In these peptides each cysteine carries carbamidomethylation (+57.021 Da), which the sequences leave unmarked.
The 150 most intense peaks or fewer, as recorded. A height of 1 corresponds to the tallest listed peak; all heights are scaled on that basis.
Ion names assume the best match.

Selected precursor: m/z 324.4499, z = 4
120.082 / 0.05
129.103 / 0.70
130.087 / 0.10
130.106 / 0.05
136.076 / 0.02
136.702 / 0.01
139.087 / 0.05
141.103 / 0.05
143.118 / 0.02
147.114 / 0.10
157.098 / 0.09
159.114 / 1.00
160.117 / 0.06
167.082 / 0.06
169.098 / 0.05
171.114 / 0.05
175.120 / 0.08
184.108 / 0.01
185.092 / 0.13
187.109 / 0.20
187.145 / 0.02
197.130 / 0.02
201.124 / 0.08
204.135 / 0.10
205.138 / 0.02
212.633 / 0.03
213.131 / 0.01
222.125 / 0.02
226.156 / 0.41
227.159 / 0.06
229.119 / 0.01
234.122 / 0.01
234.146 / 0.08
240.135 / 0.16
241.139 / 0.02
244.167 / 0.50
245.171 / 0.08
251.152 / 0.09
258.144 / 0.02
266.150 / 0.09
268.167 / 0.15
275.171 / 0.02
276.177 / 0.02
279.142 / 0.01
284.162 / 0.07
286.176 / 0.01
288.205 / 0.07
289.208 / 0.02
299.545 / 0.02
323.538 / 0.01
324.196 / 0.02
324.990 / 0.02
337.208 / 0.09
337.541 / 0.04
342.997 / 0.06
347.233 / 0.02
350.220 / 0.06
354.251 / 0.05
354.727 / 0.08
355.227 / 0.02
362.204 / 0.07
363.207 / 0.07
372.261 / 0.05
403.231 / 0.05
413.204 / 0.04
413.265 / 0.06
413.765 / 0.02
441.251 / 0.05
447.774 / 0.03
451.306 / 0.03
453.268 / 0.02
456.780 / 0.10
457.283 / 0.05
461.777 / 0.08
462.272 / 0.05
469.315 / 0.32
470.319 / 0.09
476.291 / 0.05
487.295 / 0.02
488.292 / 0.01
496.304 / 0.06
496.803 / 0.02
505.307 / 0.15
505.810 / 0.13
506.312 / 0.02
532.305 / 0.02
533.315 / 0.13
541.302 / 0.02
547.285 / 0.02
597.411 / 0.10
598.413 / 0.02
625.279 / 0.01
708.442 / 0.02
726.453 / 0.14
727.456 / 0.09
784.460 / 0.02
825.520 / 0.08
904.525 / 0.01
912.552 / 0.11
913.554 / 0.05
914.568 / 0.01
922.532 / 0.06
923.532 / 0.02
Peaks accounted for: [(147.114, "y1"), (244.167, "y2"), (372.261, "y3"), (469.315, "y4"), (597.411, "y5"), (726.453, "y6"), (825.520, "y7"), (413.265, "y7^2"), (912.552, "y8"), (456.780, "y8^2"), (505.307, "y9^2"), (337.208, "y9^3"), (187.109, "b2"), (286.176, "b3"), (462.272, "b9^2"), (129.103, "y1-18"), (130.087, "y1-17"), (226.156, "y2-18"), (354.251, "y3-18"), (451.306, "y4-18"), (708.442, "y6-18"), (354.727, "y6-18^2"), (447.774, "y8-18^2"), (496.304, "y9-18^2"), (169.098, "b2-18"), (268.167, "b3-18"), (159.114, "a2"), (157.098, "int PS-28"), (167.082, "int PS-18"), (185.092, "int PS"), (197.130, "int VP"), (201.124, "int VE-28"), (229.119, "int VE"), (240.135, "int EK-18"), (258.144, "int EK"), (266.150, "int SVP-18"), (284.162, "int SVP"), (413.204, "int PSVE"), (541.302, "int PSVEK"), (130.106, "y1-18 13C"), (160.117, "a2 13C"), (227.159, "y2-18 13C"), (241.139, "int EK-18 13C"), (245.171, "y2 13C"), (337.541, "y9^3 13C"), (355.227, "y6-18^2 13C"), (413.765, "y7^2 13C"), (457.283, "y8^2 13C"), (470.319, "y4 13C"), (496.803, "y9-18^2 13C"), (505.810, "y9^2 13C"), (506.312, "y9^2 13C2"), (598.413, "y5 13C"), (727.456, "y6 13C"), (913.554, "y8 13C")]
Putative IDs:
- VSVPSVEKPKPK, 0.99
Modified residues: none; Matched intensity: 78%; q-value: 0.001; Neutral mass: 1293.770 Da; Residues the ladder does not order: V1-S2

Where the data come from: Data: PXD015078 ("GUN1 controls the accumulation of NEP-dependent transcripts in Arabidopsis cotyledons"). Biological source: Arabidopsis thaliana. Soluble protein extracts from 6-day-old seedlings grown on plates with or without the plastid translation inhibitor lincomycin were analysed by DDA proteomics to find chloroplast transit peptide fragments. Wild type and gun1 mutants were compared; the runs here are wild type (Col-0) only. Sample details: strain: Col-0; genotype: wild type; material: seedlings (cotyledons); treatment: none (no lincomycin); time: 6 days after sowing; extract: soluble protein fraction. Proteins were proteolysed with trypsin. The instrument used was Q Exactive.